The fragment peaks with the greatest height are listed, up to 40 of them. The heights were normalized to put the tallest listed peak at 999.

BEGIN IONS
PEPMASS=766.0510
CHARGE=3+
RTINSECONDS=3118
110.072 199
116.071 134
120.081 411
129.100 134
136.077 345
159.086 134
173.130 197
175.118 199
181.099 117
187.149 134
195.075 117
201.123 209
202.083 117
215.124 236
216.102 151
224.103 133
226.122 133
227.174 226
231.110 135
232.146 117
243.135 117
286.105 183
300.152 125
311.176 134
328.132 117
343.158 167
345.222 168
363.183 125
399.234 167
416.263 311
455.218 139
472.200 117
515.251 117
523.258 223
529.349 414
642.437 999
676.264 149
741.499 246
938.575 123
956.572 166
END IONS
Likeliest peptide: STNSEETIEGEYNTVLLAIGR, 90%
Modifications: none; Elemental formula: C97H158N26O38; Calculated monoisotopic mass: 2295.1230 Da; Backbone bonds with an ion: 7 of 20; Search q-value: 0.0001
Fragment matches: 136.08: Imm-Y, 173.13: int TV-CO, 175.12: y1, 201.12: int TV, 202.08: int NS, 227.17: int LL, 243.14: int IE, 286.11: b3-NH3, 345.22: y3, 399.23: y4-NH3, 416.26: y4, 529.35: y5, 642.44: y6, 741.50: y7, 938.58: y9-H2O, 956.57: y9

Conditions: Sample species: Oryctolagus cuniculus cuniculus. Sample conditions: strain: paternal line R; material: spermatozoa. The protein sample was treated with trypsin for digestion. The measurements were made on TripleTOF 5600.